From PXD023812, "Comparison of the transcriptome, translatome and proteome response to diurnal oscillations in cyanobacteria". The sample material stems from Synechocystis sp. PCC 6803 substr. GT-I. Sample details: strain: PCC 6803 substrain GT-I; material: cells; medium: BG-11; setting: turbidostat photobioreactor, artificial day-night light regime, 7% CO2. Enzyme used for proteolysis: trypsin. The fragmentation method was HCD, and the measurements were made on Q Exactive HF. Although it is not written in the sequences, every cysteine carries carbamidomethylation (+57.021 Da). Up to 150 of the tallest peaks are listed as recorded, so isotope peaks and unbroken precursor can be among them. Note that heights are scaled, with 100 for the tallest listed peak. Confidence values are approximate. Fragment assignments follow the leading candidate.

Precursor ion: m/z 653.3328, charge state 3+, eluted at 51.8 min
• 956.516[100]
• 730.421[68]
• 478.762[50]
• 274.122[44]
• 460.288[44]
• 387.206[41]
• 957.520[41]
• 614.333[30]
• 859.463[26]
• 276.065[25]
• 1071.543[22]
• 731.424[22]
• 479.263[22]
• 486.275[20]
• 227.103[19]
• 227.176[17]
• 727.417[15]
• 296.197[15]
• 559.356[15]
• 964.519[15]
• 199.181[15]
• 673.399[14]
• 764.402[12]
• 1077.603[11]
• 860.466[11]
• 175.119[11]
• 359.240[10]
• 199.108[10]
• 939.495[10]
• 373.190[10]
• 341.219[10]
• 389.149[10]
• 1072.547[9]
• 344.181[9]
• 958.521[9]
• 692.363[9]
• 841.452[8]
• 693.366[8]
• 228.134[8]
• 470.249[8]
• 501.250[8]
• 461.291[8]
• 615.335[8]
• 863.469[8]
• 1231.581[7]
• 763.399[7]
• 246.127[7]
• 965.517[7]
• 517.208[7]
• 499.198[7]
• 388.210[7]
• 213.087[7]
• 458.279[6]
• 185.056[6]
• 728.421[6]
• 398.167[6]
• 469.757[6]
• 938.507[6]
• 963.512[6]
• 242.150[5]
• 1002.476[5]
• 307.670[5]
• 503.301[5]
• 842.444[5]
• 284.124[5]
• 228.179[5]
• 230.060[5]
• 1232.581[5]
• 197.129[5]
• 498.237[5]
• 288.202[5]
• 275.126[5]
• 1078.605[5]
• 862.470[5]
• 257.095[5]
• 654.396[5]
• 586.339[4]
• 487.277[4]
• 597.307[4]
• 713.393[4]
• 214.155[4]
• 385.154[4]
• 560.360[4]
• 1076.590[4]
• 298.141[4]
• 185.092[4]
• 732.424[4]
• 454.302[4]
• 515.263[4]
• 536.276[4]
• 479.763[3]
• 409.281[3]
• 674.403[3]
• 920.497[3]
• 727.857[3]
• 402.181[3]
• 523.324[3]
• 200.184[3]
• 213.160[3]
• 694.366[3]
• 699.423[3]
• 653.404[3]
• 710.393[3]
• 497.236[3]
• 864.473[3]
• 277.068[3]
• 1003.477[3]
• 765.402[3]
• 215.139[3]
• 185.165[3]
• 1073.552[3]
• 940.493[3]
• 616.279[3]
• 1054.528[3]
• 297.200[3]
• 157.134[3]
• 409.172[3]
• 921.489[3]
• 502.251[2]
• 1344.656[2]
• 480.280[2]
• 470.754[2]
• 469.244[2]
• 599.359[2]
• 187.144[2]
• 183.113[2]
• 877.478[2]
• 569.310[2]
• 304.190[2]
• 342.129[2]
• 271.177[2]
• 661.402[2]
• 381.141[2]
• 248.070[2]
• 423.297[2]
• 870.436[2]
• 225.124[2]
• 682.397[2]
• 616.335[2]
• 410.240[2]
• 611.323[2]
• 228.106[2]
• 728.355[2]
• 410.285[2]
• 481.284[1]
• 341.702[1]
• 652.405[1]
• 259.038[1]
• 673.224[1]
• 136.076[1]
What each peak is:
y1 175.119
y2 288.202
y3 359.240
y4 460.288
y5 559.356
y6 673.399
y7 730.421
y8 859.463
y9 956.516
y9++ 478.762
y10 1071.543
y10++ 536.276
y11 1231.581
y12 1344.656
b2 274.122
b3 387.206
b4 486.275
b5 614.333
b6 727.417
b8 1002.476
y2-NH3 271.177
y7-NH3 713.393
y8-H2O 841.452
y8-NH3 842.444
y9-H2O 938.507
y9-NH3 939.495
y9-H2O++ 469.757
y9-NH3++ 470.249
y13-H2O++ 727.857
b5-NH3 597.307
b6-NH3 710.393
a2 246.127
a4 458.279
a5 586.339
a6 699.423
int DP-CO 185.092
int LV-CO 185.165
int PE-CO 199.108
int DP 213.087
int LV 213.160
int QI-CO 214.155
int PE 227.103
int VQ 228.134
int QI 242.150
int CD-CO 248.070
int CD 276.065
int PEG 284.124
int LVQ 341.219
int DPE 342.129
int CLV 373.190
int ICD 389.149
int PEGN 398.167
int QIC 402.181
int LVQI 454.302
int PEGNV 497.236
int CLVQ 501.250
int QICD 517.208
int PE isotope 228.106
b2 isotope 275.126
int CD isotope 277.068
b3 isotope 388.210
y4 isotope 461.291
y9-NH3++ isotope 470.754
y9++ isotope 479.263
y9++ 2nd isotope 479.763
b4 isotope 487.277
int CLVQ isotope 502.251
y5 isotope 560.360
b5 isotope 615.335
b5 2nd isotope 616.335
y6 isotope 674.403
y13-H2O++ isotope 728.355
b6 isotope 728.421
y7 isotope 731.424
y7 2nd isotope 732.424
y8 isotope 860.466
y9-NH3 isotope 940.493
y9 isotope 957.520
y9 2nd isotope 958.521
b8 isotope 1003.477
y10 isotope 1072.547
y10 2nd isotope 1073.552
y11 isotope 1232.581
Sequence: LCLVQICDPEGNVTALR, probability 99%
Chemical formula: C82H140N24O27S2
Theoretical neutral mass: 1956.9761 Da
Error: +0.2 ppm
Intensity explained: 76%
Precursor neutral mass: 1956.977 Da
Stretches of unproven order: L1-C2
Probably mixed in: LLITVAPDGYLK [z=2] - b2 227.176, y4 480.280, y6 692.363, y7 763.399, y8 862.470, y9 963.512